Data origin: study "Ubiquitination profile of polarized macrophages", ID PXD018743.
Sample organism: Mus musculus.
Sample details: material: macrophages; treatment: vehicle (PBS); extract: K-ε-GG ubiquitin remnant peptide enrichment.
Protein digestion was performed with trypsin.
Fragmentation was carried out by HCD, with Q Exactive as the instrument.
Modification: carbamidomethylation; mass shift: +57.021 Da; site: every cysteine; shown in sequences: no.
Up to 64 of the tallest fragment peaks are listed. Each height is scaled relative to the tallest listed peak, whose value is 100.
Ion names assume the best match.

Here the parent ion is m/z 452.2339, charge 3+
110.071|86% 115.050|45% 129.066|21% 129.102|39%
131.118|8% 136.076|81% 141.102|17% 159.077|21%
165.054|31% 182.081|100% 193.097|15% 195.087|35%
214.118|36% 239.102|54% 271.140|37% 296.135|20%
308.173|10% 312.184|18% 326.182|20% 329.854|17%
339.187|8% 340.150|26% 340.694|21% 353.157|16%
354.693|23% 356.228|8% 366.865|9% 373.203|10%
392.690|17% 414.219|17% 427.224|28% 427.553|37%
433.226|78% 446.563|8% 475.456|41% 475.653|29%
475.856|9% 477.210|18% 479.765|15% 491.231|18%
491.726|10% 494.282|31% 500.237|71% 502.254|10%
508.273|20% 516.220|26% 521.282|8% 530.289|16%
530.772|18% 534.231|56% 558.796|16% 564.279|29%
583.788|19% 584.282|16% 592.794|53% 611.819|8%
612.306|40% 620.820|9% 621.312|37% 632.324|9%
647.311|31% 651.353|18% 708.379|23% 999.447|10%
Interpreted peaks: 182.081 y1 +Y, 239.102 y2 +G, 340.150 y3 +T, 477.210 y4 +H, 534.231 y5 +G, 647.311 y6 +I, 392.690 y7²⁺ +H, 500.237 y9²⁺ +TN, 621.312 y10²⁺ +K(gg), 356.228 b2 +LK(gg), 708.379 b5 +TNH, 354.693 b5²⁺, 508.273 b8²⁺ +IGH, 558.796 b9²⁺ +T, 516.220 y5-H2O, 491.231 y9-H2O²⁺, 491.726 y9-NH3²⁺, 612.306 y10-H2O²⁺, 446.563 p-NH3³⁺, 159.077 internal-TG, 195.087 internal-GH, 296.135 internal-GHT, 308.173 internal-HIG, 353.157 internal-TNH, 110.071 H immonium, 136.076 Y immonium
Ranked matches:
1) LK(gg)TNHIGHTGY, probability 0.99
Modifications: a diglycine remnant of ubiquitin on K2
Calculated monoisotopic mass: 1353.6789 Da
Mass error: +0.7 ppm
Intensity explained: 50%
Bond coverage: 9 of 10
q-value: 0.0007
Taxon: Mus musculus
Measured neutral mass: 1353.680 Da
Cleavage: one end was not made by the enzyme
Stretches of unproven order: T3-N4